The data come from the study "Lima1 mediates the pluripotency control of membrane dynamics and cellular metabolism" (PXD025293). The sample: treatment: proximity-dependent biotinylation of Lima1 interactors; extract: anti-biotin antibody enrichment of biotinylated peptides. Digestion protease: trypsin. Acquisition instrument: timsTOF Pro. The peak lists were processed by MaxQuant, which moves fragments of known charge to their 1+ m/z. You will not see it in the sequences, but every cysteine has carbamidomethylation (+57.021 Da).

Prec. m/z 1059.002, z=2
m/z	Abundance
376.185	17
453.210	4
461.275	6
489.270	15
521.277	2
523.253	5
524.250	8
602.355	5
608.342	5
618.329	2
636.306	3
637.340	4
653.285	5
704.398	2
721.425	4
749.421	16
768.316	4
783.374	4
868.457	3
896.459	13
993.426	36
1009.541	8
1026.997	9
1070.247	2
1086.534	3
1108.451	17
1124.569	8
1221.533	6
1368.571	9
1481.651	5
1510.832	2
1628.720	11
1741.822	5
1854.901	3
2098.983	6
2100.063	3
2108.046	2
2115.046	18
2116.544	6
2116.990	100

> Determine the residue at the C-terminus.
R, that is, arginine.

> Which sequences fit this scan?
FDLIFLM[+15.9949]LDPQDEAYDR
Est. probability: 99%

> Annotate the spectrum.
[(453.210, "y3"), (524.250, "y4"), (653.285, "y5"), (768.316, "y6"), (993.426, "y8"), (1108.451, "y9"), (1221.533, "y10"), (1368.571, "y11"), (1481.651, "y12"), (1628.720, "y13"), (1741.822, "y14"), (1854.901, "y15"), (376.185, "b3"), (489.270, "b4"), (749.421, "b6"), (896.459, "b7"), (1009.541, "b8"), (1124.569, "b9"), (618.329, "b5-H2O"), (461.275, "a4"), (721.425, "a6"), (868.457, "a7"), (1026.997, "p-CH4SO++"), (2116.990, "p"), (521.277, "internal IFLM[+15.9949]")]

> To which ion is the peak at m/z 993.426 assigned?
The m/z 993.426 peak is y8, meaning the last 8 residues (PQDEAYDR), charge 1+.

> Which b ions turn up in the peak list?
b3, b4, b6, b7, b8 and b9.